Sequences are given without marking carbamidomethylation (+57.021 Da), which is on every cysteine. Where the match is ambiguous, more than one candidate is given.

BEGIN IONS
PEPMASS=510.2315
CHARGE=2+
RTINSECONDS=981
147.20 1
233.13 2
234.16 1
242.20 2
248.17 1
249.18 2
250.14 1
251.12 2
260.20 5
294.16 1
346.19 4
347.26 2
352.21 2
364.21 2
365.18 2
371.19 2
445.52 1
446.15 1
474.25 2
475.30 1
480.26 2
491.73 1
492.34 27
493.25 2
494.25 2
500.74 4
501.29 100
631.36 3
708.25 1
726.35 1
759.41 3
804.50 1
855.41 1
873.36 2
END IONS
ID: EMQHEAFK
How sure: 0.99
Theoretical neutral mass: 1018.4542 Da
Mass error: -5.7 ppm
Explained intensity: 60%
Bonds covered: 4 of 7
Fragment matches: prec-H2O++ (501.29) | y6 (759.41) | y5 (631.36) | y3 (365.18) | b3-H2O (371.19) | y2 (294.16) | b6 (726.35)

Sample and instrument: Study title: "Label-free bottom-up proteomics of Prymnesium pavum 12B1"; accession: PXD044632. organism=Prymnesium parvum. Sample details: strain: 12B1; material: lyophilized cell pellet; extract: tryptic peptides (urea/SDS lysate). The protease here was trypsin. For these measurements the instrument was Orbitrap Fusion and fragmentation was done by CID. Fragment m/z values are accurate only to about 0.5.